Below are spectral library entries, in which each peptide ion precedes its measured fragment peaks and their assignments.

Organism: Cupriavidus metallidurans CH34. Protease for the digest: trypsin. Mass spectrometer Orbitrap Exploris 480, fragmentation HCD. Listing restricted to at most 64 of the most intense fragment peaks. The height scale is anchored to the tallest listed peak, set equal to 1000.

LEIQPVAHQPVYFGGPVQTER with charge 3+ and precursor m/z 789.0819
169.134; 173 (PV-CO internal)
175.119; 175 (y1+)
197.128; 153 (PV internal)
209.102; 82 (AH internal)
215.139; 531 (a2+)
225.122; 99 (b2-H2O+)
242.149; 271 (IQ internal)
243.133; 988 (b2+)
249.096; 68
262.151; 43
266.124; 192 (HQ internal)
268.165; 60 (PVA internal)
283.144; 67
325.187; 62 (QPV internal)
336.165; 43
337.162; 136 (AHQ internal)
356.219; 131 (b3+)
365.199; 93 (y6++)
371.191; 58 (EIQ internal)
373.244; 81
377.227; 79
405.218; 147
406.229; 46
422.250; 110
464.221; 48
484.277; 42 (b4+)
488.263; 54
508.783; 50 (b9++)
515.268; 71 (y4-H2O+)
516.255; 132
533.279; 434
632.337; 47 (y5+)
644.315; 107
701.419; 52
729.400; 253 (y6+)
730.878; 52
771.407; 81
774.419; 56
786.406; 171 (y7+)
807.901; 61 (y14++)
843.430; 576 (y8+)
845.425; 54
892.460; 49
932.959; 65 (y17-NH3++)
941.491; 228 (y17++)
941.981; 218
990.499; 453 (y9+)
996.508; 88 (y18-H2O++)
997.010; 131 (y18-NH3++)
997.492; 100
1003.495; 47
1016.551; 102 (b9+)
1017.542; 62
1153.566; 444 (y10+)
1212.667; 42 (b11+)
1213.677; 48 (b11+ iso1)
1252.637; 60 (y11+)
1349.686; 1000 (y12+)
1350.092; 51
1460.716; 68 (y13-NH3+)
1461.706; 71
1477.750; 135 (y13+)
1479.727; 50
1614.808; 45 (y14+)
Probability: 99%